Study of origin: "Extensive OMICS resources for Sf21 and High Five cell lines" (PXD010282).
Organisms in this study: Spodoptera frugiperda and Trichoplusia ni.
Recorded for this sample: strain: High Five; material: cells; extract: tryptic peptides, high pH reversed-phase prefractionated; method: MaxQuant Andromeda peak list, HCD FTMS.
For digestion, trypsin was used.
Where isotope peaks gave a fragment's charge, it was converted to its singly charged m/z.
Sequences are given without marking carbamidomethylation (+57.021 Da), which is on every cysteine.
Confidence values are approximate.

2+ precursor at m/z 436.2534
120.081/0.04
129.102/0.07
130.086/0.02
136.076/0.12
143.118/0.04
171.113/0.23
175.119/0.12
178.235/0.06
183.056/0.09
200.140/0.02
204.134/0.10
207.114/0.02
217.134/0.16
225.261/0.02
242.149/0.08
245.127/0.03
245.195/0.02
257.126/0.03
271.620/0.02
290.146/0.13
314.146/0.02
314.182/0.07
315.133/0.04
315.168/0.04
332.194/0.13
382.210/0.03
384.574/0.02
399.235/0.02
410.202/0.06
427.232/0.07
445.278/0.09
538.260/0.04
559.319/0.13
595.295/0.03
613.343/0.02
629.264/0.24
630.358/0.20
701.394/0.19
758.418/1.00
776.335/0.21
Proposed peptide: IGAANLQGK
Reliability: 99%
Modified residues: none
Formula: C37H66N12O12
Calculated monoisotopic mass: 870.4923 Da
Precursor error: -0.1 ppm
Intensity explained: 64%
Backbone bonds with an ion: 7 of 8
Taxon: Trichoplusia ni
Neutral mass: 870.492 Da
Residues whose order the peaks leave open: G8-K9
Ion assignments:
120.081/0.04 ?
129.102/0.07 y_1-H2O
130.086/0.02 y_1-NH3
136.076/0.12 ?
143.118/0.04 a_2
171.113/0.23 b_2
175.119/0.12 ?
178.235/0.06 ?
183.056/0.09 ?
200.140/0.02 ?
204.134/0.10 y_2
207.114/0.02 ?
217.134/0.16 ?
225.261/0.02 ?
242.149/0.08 b_3
245.127/0.03 ?
245.195/0.02 ?
257.126/0.03 int. AAN
271.620/0.02 ?
290.146/0.13 ?
314.146/0.02 int. GAAN
314.182/0.07 y_3-H2O
315.133/0.04 ?
315.168/0.04 y_3-NH3
332.194/0.13 y_3
382.210/0.03 ?
384.574/0.02 ?
399.235/0.02 a_5
410.202/0.06 b_5-NH3
427.232/0.07 b_5
445.278/0.09 y_4
538.260/0.04 ?
559.319/0.13 y_5
595.295/0.03 ?
613.343/0.02 ?
629.264/0.24 ?
630.358/0.20 y_6
701.394/0.19 y_7
758.418/1.00 y_8
776.335/0.21 ?